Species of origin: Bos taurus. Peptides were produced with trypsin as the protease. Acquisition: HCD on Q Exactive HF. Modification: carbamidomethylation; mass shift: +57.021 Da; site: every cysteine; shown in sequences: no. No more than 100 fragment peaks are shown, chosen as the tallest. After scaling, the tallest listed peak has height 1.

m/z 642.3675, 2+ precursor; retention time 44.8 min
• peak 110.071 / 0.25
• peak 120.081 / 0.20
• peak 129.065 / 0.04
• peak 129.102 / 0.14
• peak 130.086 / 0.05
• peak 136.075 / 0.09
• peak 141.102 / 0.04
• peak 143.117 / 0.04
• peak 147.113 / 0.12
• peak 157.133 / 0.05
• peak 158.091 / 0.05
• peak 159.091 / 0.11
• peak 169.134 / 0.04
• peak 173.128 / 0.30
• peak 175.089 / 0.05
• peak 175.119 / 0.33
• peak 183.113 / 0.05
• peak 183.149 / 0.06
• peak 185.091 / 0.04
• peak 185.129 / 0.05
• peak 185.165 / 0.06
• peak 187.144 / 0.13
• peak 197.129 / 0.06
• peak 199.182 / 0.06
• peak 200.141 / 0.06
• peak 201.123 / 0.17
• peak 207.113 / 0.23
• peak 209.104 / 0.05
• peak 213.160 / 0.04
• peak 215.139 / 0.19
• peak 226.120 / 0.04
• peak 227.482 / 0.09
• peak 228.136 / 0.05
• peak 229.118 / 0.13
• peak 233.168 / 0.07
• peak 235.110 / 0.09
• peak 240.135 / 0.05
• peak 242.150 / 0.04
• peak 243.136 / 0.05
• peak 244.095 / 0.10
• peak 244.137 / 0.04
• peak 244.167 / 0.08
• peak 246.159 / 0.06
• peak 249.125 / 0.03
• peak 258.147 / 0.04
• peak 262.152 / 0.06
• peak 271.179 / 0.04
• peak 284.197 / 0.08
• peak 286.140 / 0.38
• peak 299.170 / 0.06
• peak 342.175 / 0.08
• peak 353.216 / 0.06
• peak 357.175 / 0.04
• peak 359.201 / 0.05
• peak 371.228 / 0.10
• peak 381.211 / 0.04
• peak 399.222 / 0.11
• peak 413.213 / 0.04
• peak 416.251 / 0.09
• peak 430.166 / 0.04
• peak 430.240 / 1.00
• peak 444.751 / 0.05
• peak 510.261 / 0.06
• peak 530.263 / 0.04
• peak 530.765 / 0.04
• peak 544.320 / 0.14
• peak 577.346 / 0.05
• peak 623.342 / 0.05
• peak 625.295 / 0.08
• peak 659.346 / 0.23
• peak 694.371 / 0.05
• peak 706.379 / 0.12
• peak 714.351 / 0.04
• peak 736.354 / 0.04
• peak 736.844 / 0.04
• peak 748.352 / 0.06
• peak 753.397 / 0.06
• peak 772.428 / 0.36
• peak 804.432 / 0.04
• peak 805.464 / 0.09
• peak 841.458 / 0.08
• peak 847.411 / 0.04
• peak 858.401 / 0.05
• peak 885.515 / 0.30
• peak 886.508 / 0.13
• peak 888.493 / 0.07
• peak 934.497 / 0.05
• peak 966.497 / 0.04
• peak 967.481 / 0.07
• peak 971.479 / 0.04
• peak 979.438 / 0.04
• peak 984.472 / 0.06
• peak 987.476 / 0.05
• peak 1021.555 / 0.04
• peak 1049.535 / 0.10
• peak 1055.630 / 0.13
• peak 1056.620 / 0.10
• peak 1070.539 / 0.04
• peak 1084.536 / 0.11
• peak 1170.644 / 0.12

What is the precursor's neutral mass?
First m/z − 1.00728, then × 2: 1282.720 Da.

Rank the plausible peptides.
1. IDGLLIDQIQR - 99%

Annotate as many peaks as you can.
175.119 [y1+] | 544.320 [y4+] | 659.346 [y5+] | 772.428 [y6+] | 885.515 [y7+] | 1170.644 [y10+] | 229.118 [b2+] | 286.140 [b3+] | 399.222 [b4+] | 158.091 [y1-NH3+] | 381.211 [b4-H2O+] | 201.123 [a2+] | 258.147 [a3+] | 371.228 [a4+] | 284.197 [GLL internal] | 357.175 [IDQ internal]

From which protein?
Small ribosomal subunit protein mS22 (MRPS22, P82649), residues 280 to 290.

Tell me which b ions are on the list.
b2, b3 and b4.

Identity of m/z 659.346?
The peak at m/z 659.346 is the ion y5+, which here means the last 5 residues (DQIQR), charge 1+.